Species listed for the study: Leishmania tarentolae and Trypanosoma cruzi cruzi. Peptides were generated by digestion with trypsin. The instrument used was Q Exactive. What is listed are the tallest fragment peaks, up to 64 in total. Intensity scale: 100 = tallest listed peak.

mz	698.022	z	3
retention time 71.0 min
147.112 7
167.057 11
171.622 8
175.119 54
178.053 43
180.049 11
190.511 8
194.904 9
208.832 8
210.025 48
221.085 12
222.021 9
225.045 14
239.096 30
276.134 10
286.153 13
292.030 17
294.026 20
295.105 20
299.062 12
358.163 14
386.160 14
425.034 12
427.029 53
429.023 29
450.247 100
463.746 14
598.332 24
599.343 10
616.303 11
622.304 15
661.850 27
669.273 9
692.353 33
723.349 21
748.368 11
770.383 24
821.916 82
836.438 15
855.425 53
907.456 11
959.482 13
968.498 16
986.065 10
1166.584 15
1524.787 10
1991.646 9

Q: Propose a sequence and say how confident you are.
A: RLAAGEGDRTGTAITGDFQR
Probability: 0.99

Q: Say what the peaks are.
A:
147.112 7 none
167.057 11 none
171.622 8 none
175.119 54 y1
178.053 43 none
180.049 11 none
190.511 8 none
194.904 9 none
208.832 8 none
210.025 48 none
221.085 12 none
222.021 9 none
225.045 14 none
239.096 30 none
276.134 10 int(FQ)
286.153 13 y2-NH3
292.030 17 none
294.026 20 none
295.105 20 none
299.062 12 none
358.163 14 none
386.160 14 none
425.034 12 none
427.029 53 none
429.023 29 none
450.247 100 y3
463.746 14 b9++
598.332 24 b6
599.343 10 none
616.303 11 none
622.304 15 y5
661.850 27 y12++
669.273 9 none
692.353 33 precursor-NH3+++
723.349 21 y6
748.368 11 none
770.383 24 b8
821.916 82 b17++
836.438 15 y7
855.425 53 none
907.456 11 y8
959.482 13 b19++
968.498 16 y19++
986.065 10 none
1166.584 15 y11
1524.787 10 none
1991.646 9 none

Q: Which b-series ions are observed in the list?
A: b6, b8, b9, b17 and b19.

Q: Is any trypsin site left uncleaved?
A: 2; cleavage was missed after R1 and R9.